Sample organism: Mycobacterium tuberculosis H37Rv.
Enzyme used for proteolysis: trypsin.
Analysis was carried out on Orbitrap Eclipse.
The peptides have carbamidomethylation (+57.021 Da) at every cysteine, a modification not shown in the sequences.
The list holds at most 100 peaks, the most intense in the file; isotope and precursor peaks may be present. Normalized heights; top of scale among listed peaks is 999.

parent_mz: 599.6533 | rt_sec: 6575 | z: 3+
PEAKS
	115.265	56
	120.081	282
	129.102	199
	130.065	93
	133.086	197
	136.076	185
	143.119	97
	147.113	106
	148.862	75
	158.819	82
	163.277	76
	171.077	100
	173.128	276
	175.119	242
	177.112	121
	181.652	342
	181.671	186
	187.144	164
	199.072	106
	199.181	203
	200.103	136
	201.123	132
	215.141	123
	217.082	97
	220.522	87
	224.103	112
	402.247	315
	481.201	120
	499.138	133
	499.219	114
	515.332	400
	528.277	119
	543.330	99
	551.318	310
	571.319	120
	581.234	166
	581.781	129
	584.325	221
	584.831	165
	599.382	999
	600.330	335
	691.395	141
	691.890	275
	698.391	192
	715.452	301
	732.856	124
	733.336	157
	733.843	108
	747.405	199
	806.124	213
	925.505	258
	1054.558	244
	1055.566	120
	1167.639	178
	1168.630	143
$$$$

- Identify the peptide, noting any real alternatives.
  ESAQTLLENLFFKEK (firm)

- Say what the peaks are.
  y1 at 147.113; y4 at 551.318; y5 at 698.391; y7 at 925.505; y8 at 1054.558; y9 at 1167.639; y9++ at 584.325; y11++ at 691.395; b2 at 217.082; y1-H2O at 129.102; b2-H2O at 199.072; b5-H2O at 499.219; immonium F at 120.081; y9++ iso1 at 584.831; y8 iso1 at 1055.566

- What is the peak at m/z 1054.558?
  You are looking at y8 at m/z 1054.558, which corresponds to the last 8 residues (ENLFFKEK), charge 1+.

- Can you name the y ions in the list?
  y1, y4, y5, y7, y8, y9 and y11.

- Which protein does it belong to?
  DNA-directed RNA polymerase subunit beta (rpoB, P9WGY9), residues 290 to 304.

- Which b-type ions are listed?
  b2.